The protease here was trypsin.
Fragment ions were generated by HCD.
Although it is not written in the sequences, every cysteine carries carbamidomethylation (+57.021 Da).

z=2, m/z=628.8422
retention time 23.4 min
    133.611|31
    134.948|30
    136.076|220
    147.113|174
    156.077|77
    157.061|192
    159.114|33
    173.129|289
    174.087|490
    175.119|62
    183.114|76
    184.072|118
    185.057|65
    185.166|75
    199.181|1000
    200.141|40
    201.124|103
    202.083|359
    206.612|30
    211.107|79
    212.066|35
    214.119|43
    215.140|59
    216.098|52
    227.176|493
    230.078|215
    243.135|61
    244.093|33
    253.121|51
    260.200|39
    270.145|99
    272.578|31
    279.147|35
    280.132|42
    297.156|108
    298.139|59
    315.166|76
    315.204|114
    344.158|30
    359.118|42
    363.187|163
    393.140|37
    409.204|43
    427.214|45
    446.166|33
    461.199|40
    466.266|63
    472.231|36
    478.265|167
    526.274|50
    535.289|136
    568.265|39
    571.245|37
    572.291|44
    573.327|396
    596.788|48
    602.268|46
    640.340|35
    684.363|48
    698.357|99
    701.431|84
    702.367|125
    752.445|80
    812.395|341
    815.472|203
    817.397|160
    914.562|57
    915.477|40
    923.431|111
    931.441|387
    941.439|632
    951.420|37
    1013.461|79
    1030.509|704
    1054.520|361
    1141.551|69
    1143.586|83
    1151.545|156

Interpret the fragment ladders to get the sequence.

Taking the precursor at m/z 628.8422 with its charge of 2+, we get a neutral mass of 1255.670 Da.

y fragments, read from the C-terminus, starting with one water and one proton (19.018):
y1 147.113: +128.095 = K
y3 363.187: +216.074 = possibly D + T, or E + S
y5 573.327: +210.140 = possibly L/I + P
y6 702.367: +129.040 = E
y7 817.397: +115.030 = D
y8 931.441: +114.044 = N
y9 1030.509: +99.068 = V
y10 1143.586: +113.077 = L/I
Step from the final y ion to the whole peptide (MH+): 113.09 = L/I

Start at 1.007 (a proton) and follow the b series from the N-terminus:
b2 227.176: +226.169 = tentatively L/I + L/I
b ion 684.363: +457.187 = a gap that this step does not resolve

So far the sequence reads LLVNDE[210.140 Da][216.074 Da]K, with masses in place of the unread parts. Each L may be isoleucine.

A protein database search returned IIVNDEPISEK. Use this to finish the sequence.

The gap of 210.140 is PI, calculated 210.137.
The gap of 216.074 is SE, calculated 216.075.
Whole peptide: calculated 1255.666 Da, measured 1255.670.

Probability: 99%
Interpreted peaks: 147.11 [y1] | 199.18 [a2] | 227.18 [b2] | 363.19 [y3] | 409.20 [y7 2+] | 572.29 [y10 2+] | 573.33 [y5] | 684.36 [b6] | 702.37 [y6] | 817.40 [y7] | 931.44 [y8] | 1030.51 [y9] | 1143.59 [y10]